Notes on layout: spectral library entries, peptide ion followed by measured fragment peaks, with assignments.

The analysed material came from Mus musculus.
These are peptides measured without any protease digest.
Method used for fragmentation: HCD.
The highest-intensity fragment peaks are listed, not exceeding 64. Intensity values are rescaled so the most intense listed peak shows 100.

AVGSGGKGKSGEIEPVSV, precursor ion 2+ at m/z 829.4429
110.072 3
129.103 12
143.118 45 a2
145.061 4 int GS
159.113 4
169.134 53 int PV-CO
171.113 28 b2
179.049 3
187.108 8 y2-H2O
197.129 70 int PV
205.119 28 y2
228.135 10 b3
243.134 3 int EI
244.129 4 int VGS
266.150 4 int PVS-H2O
270.145 4
274.104 4 int SGE
280.166 5
284.161 21 int PVS
302.171 3
304.187 5 y3
308.091 4
315.166 6 b4
323.110 4
329.146 4
383.229 8 y4-H2O
387.199 3
395.193 4
401.240 100 y4
440.171 10
530.283 7 y5
544.273 4
557.305 7 b7
559.245 9
570.214 3
587.240 23
592.799 4
614.325 5 b8
620.321 3 b14-H2O++
629.326 13 b14++
642.334 12
656.349 6
677.852 21 b15++
685.850 3
713.389 13
718.381 7 b16-H2O++
727.387 31 b16++
742.421 6 b9
744.390 8 y16++
761.898 6 b17-H2O++
770.903 13 b17++
779.908 3
813.388 4
820.437 8 parent-H2O++
937.427 10
943.485 4
958.496 4
1015.517 7 b12
1087.539 11
1101.577 5 y11
1128.603 15 b13
1239.635 5 b14-H2O
1257.646 60 b14
1283.660 6
How sure: 99%